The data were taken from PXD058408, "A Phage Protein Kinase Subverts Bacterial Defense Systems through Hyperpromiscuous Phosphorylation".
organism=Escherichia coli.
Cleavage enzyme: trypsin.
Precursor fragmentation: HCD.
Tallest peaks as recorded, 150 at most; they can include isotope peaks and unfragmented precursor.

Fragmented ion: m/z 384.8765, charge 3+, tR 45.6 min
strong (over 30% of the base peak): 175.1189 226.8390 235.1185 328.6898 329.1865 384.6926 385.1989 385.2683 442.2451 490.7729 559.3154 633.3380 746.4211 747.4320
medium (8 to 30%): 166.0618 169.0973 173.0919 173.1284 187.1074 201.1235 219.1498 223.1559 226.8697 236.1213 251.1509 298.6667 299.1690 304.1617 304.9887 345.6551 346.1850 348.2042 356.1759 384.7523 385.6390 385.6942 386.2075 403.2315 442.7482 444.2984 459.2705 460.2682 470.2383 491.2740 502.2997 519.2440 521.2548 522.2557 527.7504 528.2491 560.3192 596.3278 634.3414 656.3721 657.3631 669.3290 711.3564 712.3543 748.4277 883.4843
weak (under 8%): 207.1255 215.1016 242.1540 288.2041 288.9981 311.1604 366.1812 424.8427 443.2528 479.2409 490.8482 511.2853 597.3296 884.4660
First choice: TAPHIMVVER
Confidence in the match: near certain, 99%
Alternative assignments: none found
Formula: C50H85N15O14S; Bond coverage: 8 of 9; Protein match: Respiratory nitrate reductase 1 alpha chain (narG, P09152); Residues: 882-891; Organism: Escherichia coli
Explained peaks: 175.1189 -> y1 | 304.1617 -> y2 | 403.2315 -> y3 | 502.2997 -> y4 | 633.3380 -> y5 | 746.4211 -> y6 | 883.4843 -> y7 | 442.2451 -> y7^2 | 490.7729 -> y8^2 | 173.0919 -> b2 | 242.1540 -> a3 | 348.2042 -> internal-PHI | 479.2409 -> internal-PHIM | 442.7482 -> y7^2 iso1 | 443.2528 -> y7^2 iso2 | 491.2740 -> y8^2 iso1 | 634.3414 -> y5 iso1